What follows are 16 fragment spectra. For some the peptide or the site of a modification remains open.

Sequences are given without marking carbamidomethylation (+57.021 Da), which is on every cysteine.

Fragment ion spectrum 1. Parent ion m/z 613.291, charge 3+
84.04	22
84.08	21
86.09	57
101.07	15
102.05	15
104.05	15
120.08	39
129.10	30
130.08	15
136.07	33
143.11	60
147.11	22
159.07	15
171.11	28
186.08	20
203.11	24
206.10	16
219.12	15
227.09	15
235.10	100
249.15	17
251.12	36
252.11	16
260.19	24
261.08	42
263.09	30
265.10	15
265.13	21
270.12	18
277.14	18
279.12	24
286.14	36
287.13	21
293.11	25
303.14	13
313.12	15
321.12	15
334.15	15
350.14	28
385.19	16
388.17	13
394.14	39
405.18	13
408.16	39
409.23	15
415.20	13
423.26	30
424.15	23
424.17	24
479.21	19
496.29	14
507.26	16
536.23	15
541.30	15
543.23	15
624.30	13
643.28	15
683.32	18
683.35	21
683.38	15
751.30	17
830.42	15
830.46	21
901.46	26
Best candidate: AVDFMASSQAFMEYLK (confidence 0.90)
Theoretical neutral mass: 1836.8426 Da
Ions assigned:
- 147.11: y1+
- 423.26: y3+
- 683.35: y5+
- 830.42: y6+
- 901.46: y7+
- 286.14: b3+
- 415.20: b4-H2O+

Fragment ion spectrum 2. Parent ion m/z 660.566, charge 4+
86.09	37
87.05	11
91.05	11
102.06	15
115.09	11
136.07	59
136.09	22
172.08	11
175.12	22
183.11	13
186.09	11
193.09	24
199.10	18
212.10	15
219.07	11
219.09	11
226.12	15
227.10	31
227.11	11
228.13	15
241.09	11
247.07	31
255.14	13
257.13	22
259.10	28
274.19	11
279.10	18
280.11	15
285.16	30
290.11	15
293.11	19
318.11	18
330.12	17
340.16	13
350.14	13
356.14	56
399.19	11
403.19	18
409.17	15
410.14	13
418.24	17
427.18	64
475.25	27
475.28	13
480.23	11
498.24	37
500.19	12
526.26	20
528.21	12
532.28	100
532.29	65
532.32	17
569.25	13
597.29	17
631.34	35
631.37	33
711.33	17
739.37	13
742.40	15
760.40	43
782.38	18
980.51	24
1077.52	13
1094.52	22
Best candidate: AAPEEAVANAYDMVINGYEVGGGSVR (confidence 0.90)
Theoretical neutral mass: 2638.2333 Da
Ions assigned:
- 175.12: y1+
- 274.19: y2+
- 418.24: y4+
- 475.25: y5+
- 532.28: y6+
- 760.40: y8+
- 1094.52: y11+
- 569.25: b6+
- 739.37: b8+
- 742.40: y8-H2O+
- 115.09: a2+
- 257.13: internal ANA
- 410.14: internal YDM
- 427.18: internal APEE
- 102.06: imm E

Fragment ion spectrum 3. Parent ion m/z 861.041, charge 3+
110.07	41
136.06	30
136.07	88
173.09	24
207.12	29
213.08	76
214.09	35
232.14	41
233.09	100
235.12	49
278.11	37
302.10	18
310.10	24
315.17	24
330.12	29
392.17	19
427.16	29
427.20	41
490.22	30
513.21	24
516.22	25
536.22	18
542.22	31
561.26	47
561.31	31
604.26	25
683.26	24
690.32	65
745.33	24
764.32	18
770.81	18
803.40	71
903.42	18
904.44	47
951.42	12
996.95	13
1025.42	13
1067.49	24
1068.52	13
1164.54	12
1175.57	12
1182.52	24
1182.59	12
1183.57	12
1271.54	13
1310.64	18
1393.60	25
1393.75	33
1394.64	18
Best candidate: YNPDVDDAPHM[+15.9949]QDYTLEAEEGR (confidence 0.90)
Theoretical neutral mass: 2580.0711 Da
Ions assigned:
- 232.14: y2+
- 490.22: y4+
- 561.26: y5+
- 904.44: y8+
- 1067.49: y9+
- 1182.52: y10+
- 278.11: b2+
- 110.07: imm H
- 136.07: imm Y

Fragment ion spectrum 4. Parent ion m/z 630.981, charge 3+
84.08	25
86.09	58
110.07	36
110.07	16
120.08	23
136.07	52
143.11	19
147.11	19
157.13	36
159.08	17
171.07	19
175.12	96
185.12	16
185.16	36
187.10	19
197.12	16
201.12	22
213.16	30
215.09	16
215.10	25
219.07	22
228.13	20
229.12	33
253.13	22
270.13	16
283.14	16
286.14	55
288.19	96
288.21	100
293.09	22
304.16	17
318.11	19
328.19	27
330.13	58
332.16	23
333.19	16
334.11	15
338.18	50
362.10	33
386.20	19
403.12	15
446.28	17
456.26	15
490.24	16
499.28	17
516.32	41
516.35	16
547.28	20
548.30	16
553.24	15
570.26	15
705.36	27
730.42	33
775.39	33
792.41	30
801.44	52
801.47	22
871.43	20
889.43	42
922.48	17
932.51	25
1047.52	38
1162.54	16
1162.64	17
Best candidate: AIM[+15.9949]ASDLGLNPSSAGSDIR (confidence 0.90)
Theoretical neutral mass: 1889.9153 Da
Ions assigned:
- 175.12: y1+
- 288.21: y2+
- 547.28: y5+
- 705.36: y7+
- 889.43: y9+
- 332.16: b3+
- 490.24: b5+
- 386.20: y3-NH3+
- 871.43: y9-H2O+

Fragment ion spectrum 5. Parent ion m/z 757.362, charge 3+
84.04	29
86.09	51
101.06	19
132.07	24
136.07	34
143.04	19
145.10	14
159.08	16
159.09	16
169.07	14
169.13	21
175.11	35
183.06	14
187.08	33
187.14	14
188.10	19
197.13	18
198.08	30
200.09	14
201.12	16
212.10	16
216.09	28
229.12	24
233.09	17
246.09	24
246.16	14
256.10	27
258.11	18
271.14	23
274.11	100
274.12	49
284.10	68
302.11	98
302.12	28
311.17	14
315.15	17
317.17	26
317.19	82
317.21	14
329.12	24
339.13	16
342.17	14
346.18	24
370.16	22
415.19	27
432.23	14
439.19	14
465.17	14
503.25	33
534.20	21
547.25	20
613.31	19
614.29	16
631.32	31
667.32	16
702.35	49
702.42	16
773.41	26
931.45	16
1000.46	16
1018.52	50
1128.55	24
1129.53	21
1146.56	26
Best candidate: DWYSLMNTIQSGTAAQADAAR (confidence 0.90)
Theoretical neutral mass: 2269.0433 Da
Ions assigned:
- 246.16: y2+
- 317.19: y3+
- 503.25: y5+
- 631.32: y6+
- 702.35: y7+
- 931.45: y10+
- 1146.56: y12+
- 302.11: b2+
- 465.17: b3+
- 415.19: y4-NH3+
- 613.31: y6-H2O+
- 614.29: y6-NH3+
- 1000.46: y11-H2O+
- 1128.55: y12-H2O+
- 1129.53: y12-NH3+
- 534.20: b4-H2O+
- 274.12: a2+
- 258.11: internal ADA
- 342.17: internal AAQA
- 159.09: imm W

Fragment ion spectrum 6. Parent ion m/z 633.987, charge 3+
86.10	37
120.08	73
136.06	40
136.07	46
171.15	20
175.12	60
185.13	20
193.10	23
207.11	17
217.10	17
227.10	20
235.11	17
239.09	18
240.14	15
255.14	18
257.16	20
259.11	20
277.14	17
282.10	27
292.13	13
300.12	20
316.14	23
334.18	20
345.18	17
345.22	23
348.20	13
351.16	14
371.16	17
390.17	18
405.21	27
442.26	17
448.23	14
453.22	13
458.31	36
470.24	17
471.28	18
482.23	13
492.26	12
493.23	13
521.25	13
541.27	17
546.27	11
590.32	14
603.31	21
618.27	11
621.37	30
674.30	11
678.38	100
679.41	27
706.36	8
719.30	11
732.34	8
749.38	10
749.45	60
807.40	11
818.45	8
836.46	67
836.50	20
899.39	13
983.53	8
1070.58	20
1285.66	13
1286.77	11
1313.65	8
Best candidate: VVDTTAAGDSFSAGYLAVR (confidence 0.99)
Theoretical neutral mass: 1898.9374 Da
Ions assigned:
- 175.12: y1+
- 345.22: y3+
- 458.31: y4+
- 621.37: y5+
- 678.38: y6+
- 836.46: y8+
- 983.53: y9+
- 1070.58: y10+
- 1313.65: y13+
- 257.16: y2-NH3+
- 818.45: y8-H2O+
- 899.39: b10-H2O+
- 171.15: a2+
- 292.13: internal AGY
- 334.18: internal GYL
- 345.18: internal TTAA
- 86.10: imm L/I
- 120.08: imm F

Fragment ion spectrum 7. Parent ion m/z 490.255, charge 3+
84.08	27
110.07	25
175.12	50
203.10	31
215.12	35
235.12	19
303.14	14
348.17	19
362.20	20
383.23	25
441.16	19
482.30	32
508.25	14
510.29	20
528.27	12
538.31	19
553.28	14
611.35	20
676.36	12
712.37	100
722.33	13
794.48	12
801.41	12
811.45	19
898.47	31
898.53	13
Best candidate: GGTQNISVTEVHAR (confidence 0.90)
Theoretical neutral mass: 1467.7430 Da
Ions assigned:
- 175.12: y1+
- 712.37: y6+
- 811.45: y7+
- 898.47: y8+
- 348.17: y6-NH3++
- 553.28: b6-H2O+

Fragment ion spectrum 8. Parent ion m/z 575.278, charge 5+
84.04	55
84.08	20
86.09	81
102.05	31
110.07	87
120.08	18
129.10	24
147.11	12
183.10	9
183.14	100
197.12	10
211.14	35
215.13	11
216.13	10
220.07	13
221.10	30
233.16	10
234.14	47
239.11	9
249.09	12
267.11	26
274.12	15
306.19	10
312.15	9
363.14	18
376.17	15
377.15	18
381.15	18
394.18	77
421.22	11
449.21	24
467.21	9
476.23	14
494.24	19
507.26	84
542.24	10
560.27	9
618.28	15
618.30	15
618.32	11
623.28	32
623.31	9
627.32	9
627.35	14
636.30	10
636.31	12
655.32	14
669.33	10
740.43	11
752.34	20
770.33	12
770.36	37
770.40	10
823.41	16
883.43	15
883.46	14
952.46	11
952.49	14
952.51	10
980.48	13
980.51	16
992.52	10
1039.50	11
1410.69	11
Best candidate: GNPTVEAEVHLEGGFVGM[+15.9949]AAAPSGASTGSR (confidence 0.60)
Ions assigned:
- 507.26: y5+
- 770.36: y17++
- 669.33: b7+
- 618.28: y7-NH3+
- 86.09: imm L/I

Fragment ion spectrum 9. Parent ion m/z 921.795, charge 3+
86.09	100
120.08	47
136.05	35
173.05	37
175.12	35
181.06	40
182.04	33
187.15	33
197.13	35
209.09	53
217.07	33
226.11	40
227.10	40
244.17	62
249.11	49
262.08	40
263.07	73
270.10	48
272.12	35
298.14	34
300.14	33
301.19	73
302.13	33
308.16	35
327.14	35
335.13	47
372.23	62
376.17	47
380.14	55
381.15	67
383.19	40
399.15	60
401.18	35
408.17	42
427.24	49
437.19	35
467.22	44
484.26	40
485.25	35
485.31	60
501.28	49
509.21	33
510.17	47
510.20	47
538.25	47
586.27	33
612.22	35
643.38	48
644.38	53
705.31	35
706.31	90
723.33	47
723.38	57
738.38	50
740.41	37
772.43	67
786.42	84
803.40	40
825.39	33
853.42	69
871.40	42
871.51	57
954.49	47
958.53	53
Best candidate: QPGDEPVFTSTLALDM[+15.9949]SSVEASLAGPK (confidence 0.90)
Theoretical neutral mass: 2762.3320 Da
Ions assigned:
- 244.17: y2+
- 301.19: y3+
- 372.23: y4+
- 485.31: y5+
- 643.38: y7+
- 772.43: y8+
- 871.51: y9+
- 958.53: y10+
- 853.42: y17++
- 723.33: b7+
- 427.24: y9-H2O++
- 381.15: b4-NH3+
- 509.21: b5-H2O+
- 705.31: b7-H2O+
- 706.31: b7-NH3+
- 399.15: internal PGDE

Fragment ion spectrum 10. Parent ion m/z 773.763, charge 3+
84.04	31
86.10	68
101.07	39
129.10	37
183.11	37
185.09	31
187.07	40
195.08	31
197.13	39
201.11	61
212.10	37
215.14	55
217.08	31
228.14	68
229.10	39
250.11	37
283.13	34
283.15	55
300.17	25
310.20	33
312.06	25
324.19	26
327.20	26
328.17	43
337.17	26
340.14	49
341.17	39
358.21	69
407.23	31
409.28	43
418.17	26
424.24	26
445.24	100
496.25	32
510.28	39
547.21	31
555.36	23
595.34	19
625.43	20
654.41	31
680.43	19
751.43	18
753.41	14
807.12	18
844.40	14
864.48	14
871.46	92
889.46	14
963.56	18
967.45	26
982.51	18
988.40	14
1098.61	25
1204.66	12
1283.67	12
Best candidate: LTLVQVVDAPGQVQPMVVSPNK (confidence 0.90)
Theoretical neutral mass: 2318.2668 Da
Ions assigned:
- 358.21: y3+
- 445.24: y4+
- 871.46: y8+
- 1098.61: y10+
- 1283.67: y12+
- 215.14: b2+
- 654.41: b6+
- 129.10: y1-H2O+
- 982.51: y9-NH3+
- 197.13: b2-H2O+
- 409.28: b4-H2O+
- 1204.66: b12-NH3+
- 84.04: imm Q-NH3
- 86.10: imm L/I
- 101.07: imm Q

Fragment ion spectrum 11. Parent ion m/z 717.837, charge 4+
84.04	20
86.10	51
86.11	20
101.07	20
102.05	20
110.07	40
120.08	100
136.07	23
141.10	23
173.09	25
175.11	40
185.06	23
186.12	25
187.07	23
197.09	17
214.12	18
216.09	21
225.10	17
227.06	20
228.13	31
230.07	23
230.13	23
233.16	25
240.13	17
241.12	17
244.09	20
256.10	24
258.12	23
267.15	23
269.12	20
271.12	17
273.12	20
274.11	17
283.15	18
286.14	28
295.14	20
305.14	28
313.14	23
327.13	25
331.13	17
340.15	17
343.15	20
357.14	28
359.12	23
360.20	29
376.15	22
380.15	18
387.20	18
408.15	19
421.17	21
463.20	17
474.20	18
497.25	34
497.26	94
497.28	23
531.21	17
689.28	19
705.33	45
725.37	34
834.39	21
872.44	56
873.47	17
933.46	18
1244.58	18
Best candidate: TADQDSATSQFFINVADNAFLDHGQR (confidence 0.90)
Theoretical neutral mass: 2867.3111 Da
Ions assigned:
- 360.20: y3+
- 497.26: y4+
- 725.37: y6+
- 872.44: y7+
- 173.09: b2+
- 531.21: b5+
- 689.28: b7+
- 256.10: internal DSA-H2O
- 274.11: internal DSA
- 86.10: imm L/I
- 110.07: imm H

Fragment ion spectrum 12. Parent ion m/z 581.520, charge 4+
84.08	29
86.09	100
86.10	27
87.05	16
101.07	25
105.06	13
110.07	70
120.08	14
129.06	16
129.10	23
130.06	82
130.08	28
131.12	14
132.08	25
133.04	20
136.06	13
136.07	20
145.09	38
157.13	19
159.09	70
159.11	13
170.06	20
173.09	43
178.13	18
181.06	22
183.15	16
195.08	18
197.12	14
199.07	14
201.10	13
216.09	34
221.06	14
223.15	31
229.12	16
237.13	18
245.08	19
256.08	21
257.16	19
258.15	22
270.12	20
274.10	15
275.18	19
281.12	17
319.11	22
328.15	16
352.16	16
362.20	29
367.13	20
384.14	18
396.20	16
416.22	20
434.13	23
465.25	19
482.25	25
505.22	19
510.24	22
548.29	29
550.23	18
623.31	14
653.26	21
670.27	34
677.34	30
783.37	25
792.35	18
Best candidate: TAICGTDVHIYNWDEWSQK (confidence 0.90)
Theoretical neutral mass: 2322.0375 Da
Ions assigned:
- 275.18: y2+
- 362.20: y3+
- 548.29: y4+
- 677.34: y5+
- 792.35: y6+
- 258.15: y2-NH3+
- 86.10: imm L/I

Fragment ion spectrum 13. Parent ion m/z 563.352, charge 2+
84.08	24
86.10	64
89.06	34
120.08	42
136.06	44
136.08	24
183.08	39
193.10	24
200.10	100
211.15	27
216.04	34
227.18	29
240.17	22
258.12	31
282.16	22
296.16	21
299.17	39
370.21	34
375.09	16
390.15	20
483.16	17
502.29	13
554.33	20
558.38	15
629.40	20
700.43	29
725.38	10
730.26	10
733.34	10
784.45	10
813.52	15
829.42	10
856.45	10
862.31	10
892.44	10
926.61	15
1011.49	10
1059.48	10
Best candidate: AQLLAAINALK (confidence 0.90)
Theoretical neutral mass: 1124.6917 Da
Ions assigned:
- 629.40: y6+
- 700.43: y7+
- 813.52: y8+
- 926.61: y9+
- 200.10: b2+
- 183.08: b2-NH3+
- 296.16: b3-NH3+
- 370.21: internal AAIN
- 84.08: imm K-NH3
- 86.10: imm L/I

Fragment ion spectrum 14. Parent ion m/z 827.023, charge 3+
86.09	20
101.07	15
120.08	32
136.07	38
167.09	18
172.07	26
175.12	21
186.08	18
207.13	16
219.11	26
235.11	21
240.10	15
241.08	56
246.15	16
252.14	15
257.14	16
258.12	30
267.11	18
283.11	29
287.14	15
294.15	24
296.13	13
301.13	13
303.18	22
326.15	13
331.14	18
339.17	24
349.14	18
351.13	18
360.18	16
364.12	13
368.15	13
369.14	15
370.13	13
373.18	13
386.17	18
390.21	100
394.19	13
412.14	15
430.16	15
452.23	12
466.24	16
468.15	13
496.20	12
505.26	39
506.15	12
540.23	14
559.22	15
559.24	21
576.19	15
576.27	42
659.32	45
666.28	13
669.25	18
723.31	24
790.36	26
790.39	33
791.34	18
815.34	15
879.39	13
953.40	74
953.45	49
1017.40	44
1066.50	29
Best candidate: DGQEEQQVSFNSIYMM[+15.9949]ADSGAR (confidence 0.85)
Theoretical neutral mass: 2478.0428 Da
Ions assigned:
- 303.18: y3+
- 390.21: y4+
- 576.27: y6+
- 723.31: y7+
- 1017.40: y9+
- 430.16: b4+
- 373.18: y4-NH3+
- 559.24: y6-NH3+
- 1066.50: y10-CH4SO+
- 669.25: b6-H2O+
- 368.15: internal EQQ-H2O
- 386.17: internal EQQ
- 86.09: imm L/I
- 120.08: imm F

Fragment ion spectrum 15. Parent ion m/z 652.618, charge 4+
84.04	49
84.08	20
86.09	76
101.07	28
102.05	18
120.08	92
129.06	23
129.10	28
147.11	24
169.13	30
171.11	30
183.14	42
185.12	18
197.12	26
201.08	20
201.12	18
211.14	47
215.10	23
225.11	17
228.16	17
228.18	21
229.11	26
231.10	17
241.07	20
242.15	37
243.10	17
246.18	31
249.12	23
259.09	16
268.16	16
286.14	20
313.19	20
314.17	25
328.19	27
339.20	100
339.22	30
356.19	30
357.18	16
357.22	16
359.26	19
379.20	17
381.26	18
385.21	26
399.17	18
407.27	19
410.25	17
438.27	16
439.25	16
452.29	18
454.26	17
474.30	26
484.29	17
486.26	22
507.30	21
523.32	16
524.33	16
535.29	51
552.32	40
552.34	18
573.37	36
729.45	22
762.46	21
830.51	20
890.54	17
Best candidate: LGANPVPLQLAIGAEEGFTGVVDLVK (confidence 0.90)
Theoretical neutral mass: 2606.4320 Da
Ions assigned:
- 246.18: y2+
- 359.26: y3+
- 474.30: y4+
- 573.37: y5+
- 729.45: y7+
- 830.51: y8+
- 242.15: b3+
- 356.19: b4+
- 552.32: b6+
- 762.46: b8+
- 535.29: b6-NH3+
- 313.19: internal QLA
- 314.17: internal VVD
- 328.19: internal VDL
- 438.27: internal VPLQ
- 86.09: imm L/I
- 120.08: imm F

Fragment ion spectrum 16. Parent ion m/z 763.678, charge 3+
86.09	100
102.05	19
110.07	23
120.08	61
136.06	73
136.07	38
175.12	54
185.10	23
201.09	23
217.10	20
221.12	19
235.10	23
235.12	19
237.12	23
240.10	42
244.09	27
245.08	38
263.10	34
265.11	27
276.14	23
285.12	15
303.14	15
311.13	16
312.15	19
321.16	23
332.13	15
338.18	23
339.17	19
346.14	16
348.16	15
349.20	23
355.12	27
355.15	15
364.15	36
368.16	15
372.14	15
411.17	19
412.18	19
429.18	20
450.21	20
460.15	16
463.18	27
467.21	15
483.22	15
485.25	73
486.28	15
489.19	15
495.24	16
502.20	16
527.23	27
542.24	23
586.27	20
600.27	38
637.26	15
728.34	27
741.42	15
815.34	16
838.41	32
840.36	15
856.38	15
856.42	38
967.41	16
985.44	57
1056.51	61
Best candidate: TTYTFDFDEIAEQQDFYR (confidence 0.90)
Theoretical neutral mass: 2287.9910 Da
Ions assigned:
- 175.12: y1+
- 338.18: y2+
- 485.25: y3+
- 600.27: y4+
- 728.34: y5+
- 985.44: y7+
- 467.21: b4+
- 321.16: y2-NH3+
- 967.41: y7-H2O+
- 185.10: b2-H2O+
- 348.16: b3-H2O+
- 364.15: internal TFD

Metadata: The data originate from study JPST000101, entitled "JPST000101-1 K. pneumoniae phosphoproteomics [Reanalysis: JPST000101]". This one is from Klebsiella pneumoniae. Enzyme used for proteolysis: trypsin. Run on TripleTOF 5600.